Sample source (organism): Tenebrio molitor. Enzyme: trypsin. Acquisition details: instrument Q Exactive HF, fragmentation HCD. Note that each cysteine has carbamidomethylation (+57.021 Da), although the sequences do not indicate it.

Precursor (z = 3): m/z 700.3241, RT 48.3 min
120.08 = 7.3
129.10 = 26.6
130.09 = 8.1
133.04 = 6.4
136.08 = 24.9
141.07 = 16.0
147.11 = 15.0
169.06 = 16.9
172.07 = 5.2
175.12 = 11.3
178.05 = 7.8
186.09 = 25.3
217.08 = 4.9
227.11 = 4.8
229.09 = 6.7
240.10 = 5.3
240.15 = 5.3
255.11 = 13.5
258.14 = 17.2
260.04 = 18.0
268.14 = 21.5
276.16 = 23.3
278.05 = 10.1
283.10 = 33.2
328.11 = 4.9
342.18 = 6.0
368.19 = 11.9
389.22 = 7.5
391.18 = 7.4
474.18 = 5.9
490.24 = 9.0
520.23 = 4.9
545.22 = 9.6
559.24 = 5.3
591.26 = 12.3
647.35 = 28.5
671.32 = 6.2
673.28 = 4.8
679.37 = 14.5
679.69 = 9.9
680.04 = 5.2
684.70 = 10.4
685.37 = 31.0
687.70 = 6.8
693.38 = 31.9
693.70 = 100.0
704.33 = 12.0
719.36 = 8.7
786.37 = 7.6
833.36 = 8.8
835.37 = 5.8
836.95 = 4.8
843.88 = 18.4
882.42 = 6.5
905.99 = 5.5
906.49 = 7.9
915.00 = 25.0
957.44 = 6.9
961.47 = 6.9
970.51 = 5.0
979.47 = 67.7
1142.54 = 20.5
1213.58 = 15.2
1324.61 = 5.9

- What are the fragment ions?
  y1 (147.11), y2 (276.16), y3 (391.18), y4 (520.23), y5 (591.26), y6 (719.36), y7 (882.42), y8 (979.47), y8++ (490.24), y9 (1142.54), y10 (1213.58), y11++ (671.32), y13++ (786.37), y14++ (843.88), b2 (186.09), y1-H2O (129.10), y1-NH3 (130.09), y2-H2O (258.14), y8-H2O (961.47), y11-NH3 (1324.61), y14-NH3++ (835.37), b2-NH3 (169.06), b4-NH3 (283.10), internal-NG (172.07), internal-DT (217.08), internal-NGG (229.09), internal-NGGI (342.18), internal-PYK (389.22), internal-DTEQ (474.18), internal-PYKAED (704.33), imm(Y) (136.08)

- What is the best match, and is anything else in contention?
  * ANGGIDTEQAYPYKAEDEK | 99%

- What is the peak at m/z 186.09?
  The peak at m/z 186.09 is assigned to b2, which represents the first 2 residues (AN), charge 1+.

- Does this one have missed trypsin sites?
  The count is 1, after K14.

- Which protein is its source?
  C1 family cathepsin L2 (Q7YXL4), residues 198 to 216; the same sequence is also encoded elsewhere (other genes: 3).

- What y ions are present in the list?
  y1, y2, y3, y4, y5, y6, y7, y8, y9, y10, y11, y13 and y14.